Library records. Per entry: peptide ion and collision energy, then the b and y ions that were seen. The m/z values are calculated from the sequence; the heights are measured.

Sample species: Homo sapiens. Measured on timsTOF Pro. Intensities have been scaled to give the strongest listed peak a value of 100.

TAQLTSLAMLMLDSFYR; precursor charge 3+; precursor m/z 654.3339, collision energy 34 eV
```
> 414.235 ... 54 "b4"
> 485.251 ... 50 "y3"
> 572.283 ... 63 "y4"
> 687.310 ... 56 "y5"
> 715.398 ... 43 "b7"
> 786.436 ... 50 "b8"
> 800.394 ... 100 "y6"
> 917.476 ... 46 "b9"
> 931.434 ... 60 "y7"
> 1044.518 ... 32 "y8"
```

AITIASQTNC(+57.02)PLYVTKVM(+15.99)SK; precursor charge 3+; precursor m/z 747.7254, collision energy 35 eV
```
> 671.349 ... 100 "y11^2+"
> 728.370 ... 50 "y12^2+"
> 842.923 ... 48 "y14^2+"
> 900.479 ... 67 "b9"
> 1029.024 ... 51 "y18^2+"
```

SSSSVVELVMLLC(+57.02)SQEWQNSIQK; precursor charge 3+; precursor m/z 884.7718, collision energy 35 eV
```
> 452.238 ... 56 "y7^2+"
> 475.287 ... 79 "y4"
> 547.272 ... 70 "b6"
> 589.330 ... 100 "y5"
> 676.315 ... 68 "b7"
> 704.320 ... 87 "y11^2+"
> 717.389 ... 75 "y6"
> 789.399 ... 89 "b8"
> 882.924 ... 80 "y14^2+"
> 903.468 ... 34 "y7"
> 1053.522 ... 65 "y17^2+"
> 1132.592 ... 37 "b11"
> 1160.569 ... 71 "y9"
> 1247.601 ... 40 "y10"
> 1283.138 ... 55 "y22^2+"
> 1407.632 ... 71 "y11"
```

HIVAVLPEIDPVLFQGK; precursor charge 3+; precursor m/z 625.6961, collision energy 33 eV
```
> 251.150 ... 63 "b2"
> 350.219 ... 97 "b3"
> 421.256 ... 67 "b4"
> 479.261 ... 67 "y4"
> 520.324 ... 73 "b5"
> 592.345 ... 47 "y5"
> 621.840 ... 100 "y11^2+"
> 633.408 ... 73 "b6"
> 691.414 ... 34 "y6"
> 788.466 ... 54 "y7"
> 859.504 ... 42 "b8"
> 903.493 ... 50 "y8"
> 1087.615 ... 45 "b10"
```

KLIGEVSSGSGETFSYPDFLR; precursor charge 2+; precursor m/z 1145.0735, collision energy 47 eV
```
> 355.270 ... 50 "b3"
> 541.334 ... 41 "b5"
> 640.403 ... 43 "b6"
> 647.351 ... 49 "y5"
> 810.414 ... 36 "y6"
> 871.488 ... 18 "b9"
> 897.446 ... 14 "y7"
> 958.520 ... 26 "b10"
> 1144.584 ... 44 "b12"
> 1145.563 ... 100 "y9"
> 1331.627 ... 39 "y11"
> 1475.680 ... 19 "y13"
```

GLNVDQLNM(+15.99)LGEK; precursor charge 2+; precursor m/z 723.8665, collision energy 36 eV
```
> 333.177 ... 92 "y3"
> 384.224 ... 40 "b4"
> 446.261 ... 27 "y4"
> 593.296 ... 72 "y5"
> 627.310 ... 100 "b6"
> 707.339 ... 67 "y6"
> 740.394 ... 33 "b7"
> 820.423 ... 48 "y7"
> 854.437 ... 46 "b8"
> 948.482 ... 17 "y8"
> 1001.472 ... 23 "b9"
> 1063.509 ... 50 "y9"
> 1162.577 ... 38 "y10"
```

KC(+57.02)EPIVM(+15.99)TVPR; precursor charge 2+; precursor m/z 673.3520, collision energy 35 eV
```
> 418.175 ... 67 "b3"
> 472.288 ... 73 "y4"
> 718.392 ... 77 "y6"
> 928.528 ... 8 "y8"
> 975.464 ... 52 "b8"
> 1057.571 ... 52 "y9"
> 1217.602 ... 100 "y10"
```

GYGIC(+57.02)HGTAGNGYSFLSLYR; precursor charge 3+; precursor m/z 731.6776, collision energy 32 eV
```
> 538.298 ... 51 "y4"
> 610.309 ... 50 "y10^2+"
> 651.382 ... 28 "y5"
> 745.309 ... 37 "b7"
> 798.451 ... 100 "y6"
> 885.483 ... 85 "y7"
> 917.393 ... 13 "b9"
> 974.415 ... 31 "b10"
> 1105.568 ... 53 "y9"
> 1276.632 ... 37 "y11"
```

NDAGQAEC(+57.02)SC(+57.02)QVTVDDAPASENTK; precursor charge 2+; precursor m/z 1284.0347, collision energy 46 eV
```
> 362.203 ... 100 "y3"
> 557.231 ... 94 "b6"
> 746.368 ... 99 "y7"
> 817.405 ... 53 "y8"
> 1047.459 ... 94 "y10"
> 1093.367 ... 85 "b10"
> 1247.575 ... 53 "y12"
> 1320.494 ... 28 "b12"
```

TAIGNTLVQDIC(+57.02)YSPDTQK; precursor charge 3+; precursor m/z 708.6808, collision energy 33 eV
```
> 294.653 ... 69 "y5^2+"
> 343.198 ... 47 "b4"
> 376.219 ... 38 "y3"
> 457.241 ... 42 "b5"
> 491.246 ... 42 "y4"
> 499.716 ... 47 "y8^2+"
> 558.288 ... 53 "b6"
> 588.299 ... 42 "y5"
> 671.372 ... 45 "b7"
> 675.331 ... 100 "y6"
> 677.801 ... 55 "y11^2+"
> 727.335 ... 38 "y12^2+"
> 770.441 ... 41 "b8"
> 838.394 ... 56 "y7"
> 898.499 ... 30 "b9"
> 998.425 ... 50 "y8"
> 1013.526 ... 26 "b10"
> 1111.509 ... 22 "y9"
> 1126.610 ... 9 "b11"
> 1226.536 ... 28 "y10"
> 1286.641 ... 28 "b12"
> 1354.594 ... 34 "y11"
> 1453.663 ... 39 "y12"
```

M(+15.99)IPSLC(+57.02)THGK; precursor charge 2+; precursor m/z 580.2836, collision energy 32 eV
```
> 442.241 ... 97 "y4"
> 715.356 ... 88 "y6"
> 718.326 ... 98 "b6"
> 802.388 ... 64 "y7"
> 899.440 ... 100 "y8"
```